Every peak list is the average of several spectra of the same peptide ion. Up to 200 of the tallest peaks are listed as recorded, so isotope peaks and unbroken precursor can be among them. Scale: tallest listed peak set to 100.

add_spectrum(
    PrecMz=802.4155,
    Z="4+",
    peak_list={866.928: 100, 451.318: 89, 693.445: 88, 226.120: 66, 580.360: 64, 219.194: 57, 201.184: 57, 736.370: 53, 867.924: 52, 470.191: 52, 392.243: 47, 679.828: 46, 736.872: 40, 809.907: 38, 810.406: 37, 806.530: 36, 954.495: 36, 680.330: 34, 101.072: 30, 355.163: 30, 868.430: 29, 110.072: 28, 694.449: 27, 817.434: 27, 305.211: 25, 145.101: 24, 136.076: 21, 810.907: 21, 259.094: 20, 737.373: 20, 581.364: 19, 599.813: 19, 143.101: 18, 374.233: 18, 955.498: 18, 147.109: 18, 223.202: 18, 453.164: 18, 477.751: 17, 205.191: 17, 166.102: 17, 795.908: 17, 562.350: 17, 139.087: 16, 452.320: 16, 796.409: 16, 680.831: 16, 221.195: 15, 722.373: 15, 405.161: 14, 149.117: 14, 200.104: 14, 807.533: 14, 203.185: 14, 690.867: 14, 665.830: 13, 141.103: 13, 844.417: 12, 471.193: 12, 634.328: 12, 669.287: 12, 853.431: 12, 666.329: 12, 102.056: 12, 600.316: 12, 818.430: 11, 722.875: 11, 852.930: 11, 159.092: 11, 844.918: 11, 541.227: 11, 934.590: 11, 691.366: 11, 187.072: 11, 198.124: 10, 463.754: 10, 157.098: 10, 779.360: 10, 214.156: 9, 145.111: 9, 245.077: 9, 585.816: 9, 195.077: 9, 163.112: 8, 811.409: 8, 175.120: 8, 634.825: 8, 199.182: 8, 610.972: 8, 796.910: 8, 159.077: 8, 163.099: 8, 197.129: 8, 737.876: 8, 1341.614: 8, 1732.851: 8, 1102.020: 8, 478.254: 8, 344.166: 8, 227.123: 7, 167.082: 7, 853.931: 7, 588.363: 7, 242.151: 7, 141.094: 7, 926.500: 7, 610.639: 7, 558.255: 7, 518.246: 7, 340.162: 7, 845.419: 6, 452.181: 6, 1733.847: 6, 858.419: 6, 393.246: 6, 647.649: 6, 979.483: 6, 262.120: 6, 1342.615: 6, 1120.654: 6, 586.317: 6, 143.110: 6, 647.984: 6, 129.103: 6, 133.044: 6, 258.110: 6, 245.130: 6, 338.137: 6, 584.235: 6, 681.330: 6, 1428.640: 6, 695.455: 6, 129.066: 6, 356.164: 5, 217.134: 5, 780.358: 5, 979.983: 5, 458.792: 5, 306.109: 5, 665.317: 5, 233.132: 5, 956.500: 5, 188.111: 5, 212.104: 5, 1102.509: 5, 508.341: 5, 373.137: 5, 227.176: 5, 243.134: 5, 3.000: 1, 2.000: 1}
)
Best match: [iTRAQ8plex]-SPVNDHPFC[Carbamidomethyl]LFNPQEDAQILEK[iTRAQ8plex] (prob. 99%)
Monoisotopic mass: 3205.6328 Da; Protein match: Serine/threonine kinase YeaG (yeaG, P0ACY3); Position in protein: 142-163; Order not shown by the fragments: P2-V3, N4-D5, P7-F8, P13-Q14, D16-A17
Ion assignments:
101.072 → imm. Q
102.056 → imm. E
110.072 → imm. H
133.044 → imm. C(cam)
159.077 → int. DA-CO
187.072 → int. DA
197.129 → int. PV
198.124 → int. PQ-CO
199.182 → int. IL-CO
200.104 → int. AQ
212.104 → int. NP
214.156 → int. QI-CO
217.134 → int. PF-CO
226.120 → int. PQ
227.123 → int. PQ iso1
227.176 → int. IL
242.151 → int. QI
243.134 → int. LE
245.077 → int. ED
245.130 → int. PF
258.110 → int. QE
262.120 → int. FN
305.211 → intact tag
340.162 → int. NPQ
355.163 → int. PQE
356.164 → int. PQE iso1
373.137 → int. QED
392.243 → b(1)+
393.246 → b(1)+ iso1
405.161 → int. PFC[Carbamidomethyl]
451.318 → y(1)+
452.320 → y(1)+ iso1
458.792 → y(5)-H2O++
470.191 → int. PQED
471.193 → int. PQED iso1
477.751 → b(6)++
478.254 → b(6)++ iso1
518.246 → int. PFC[Carbamidomethyl]L
541.227 → int. PQEDA
562.350 → y(2)-H2O+
580.360 → y(2)+
581.364 → y(2)+ iso1
588.363 → b(3)+
599.813 → b(8)++
600.316 → b(8)++ iso1
665.317 → int. PFC[Carbamidomethyl]LF
669.287 → int. PQEDAQ
679.828 → b(9)++
680.330 → b(9)++ iso1
680.831 → b(9)++ iso2
681.330 → b(9)++ iso3
693.445 → y(3)+
694.449 → y(3)+ iso1
695.455 → y(3)+ iso2
736.370 → b(10)++
736.872 → b(10)++ iso1
737.373 → b(10)++ iso2
737.876 → b(10)++ iso3
779.360 → int. PFC[Carbamidomethyl]LFN
780.358 → int. PFC[Carbamidomethyl]LFN iso1
806.530 → y(4)+
807.533 → y(4)+ iso1
809.907 → b(11)++
810.406 → b(11)++ iso1
810.907 → b(11)++ iso2
811.409 → b(11)++ iso3
817.434 → b(5)+
818.430 → b(5)+ iso1
858.419 → b(12)-NH3++
866.928 → b(12)++
926.500 → a(6)+
934.590 → y(5)+
954.495 → b(6)+
955.498 → b(6)+ iso1
956.500 → b(6)+ iso2
979.483 → b(14)++
979.983 → b(14)++ iso1
1120.654 → y(7)+
1341.614 → b(9)-NH3+
1342.615 → b(9)-NH3+ iso1
1732.851 → b(12)+
1733.847 → b(12)+ iso1

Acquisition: The sample was obtained from Escherichia coli. Precursors were fragmented using HCD.